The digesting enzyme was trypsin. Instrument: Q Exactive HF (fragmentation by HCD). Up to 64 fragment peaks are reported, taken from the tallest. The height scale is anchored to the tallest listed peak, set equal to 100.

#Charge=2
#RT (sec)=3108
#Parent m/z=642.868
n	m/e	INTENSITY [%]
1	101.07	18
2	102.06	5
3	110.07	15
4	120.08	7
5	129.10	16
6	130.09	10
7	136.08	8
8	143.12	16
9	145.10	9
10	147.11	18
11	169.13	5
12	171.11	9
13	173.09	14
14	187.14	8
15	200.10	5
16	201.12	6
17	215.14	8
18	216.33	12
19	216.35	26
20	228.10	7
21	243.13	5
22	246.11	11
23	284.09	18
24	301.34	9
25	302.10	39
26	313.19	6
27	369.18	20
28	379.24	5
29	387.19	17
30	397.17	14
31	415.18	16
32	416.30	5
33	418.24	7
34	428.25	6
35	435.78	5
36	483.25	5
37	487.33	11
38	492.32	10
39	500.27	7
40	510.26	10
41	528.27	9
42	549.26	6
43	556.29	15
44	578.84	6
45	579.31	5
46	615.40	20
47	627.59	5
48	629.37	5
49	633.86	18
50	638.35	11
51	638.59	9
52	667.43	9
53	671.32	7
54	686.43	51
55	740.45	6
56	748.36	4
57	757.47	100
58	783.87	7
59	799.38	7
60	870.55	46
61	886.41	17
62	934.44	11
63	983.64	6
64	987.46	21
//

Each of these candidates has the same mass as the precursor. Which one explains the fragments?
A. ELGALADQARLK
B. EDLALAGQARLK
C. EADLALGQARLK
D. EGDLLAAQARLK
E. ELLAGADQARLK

D, sequence EGDLLAAQARLK. Matches among the b and y ions: 5 for A, 4 for B, 4 for C, 14 for D and 5 for E.

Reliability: secure
Assigned peaks:
147.11: y1
416.30: y3
487.33: y4
615.40: y5
686.43: y6
757.47: y7
379.24: y7(2+)
870.55: y8
435.78: y8(2+)
983.64: y9
492.32: y9(2+)
302.10: b3
415.18: b4
528.27: b5
129.10: y1-18
130.09: y1-17
740.45: y7-17
284.09: b3-18
397.17: b4-18
510.26: b5-18
102.06: a1
387.19: a4
500.27: a5
633.86: precursor-18(2+)
200.10: internal AQ
101.07: imm(Q)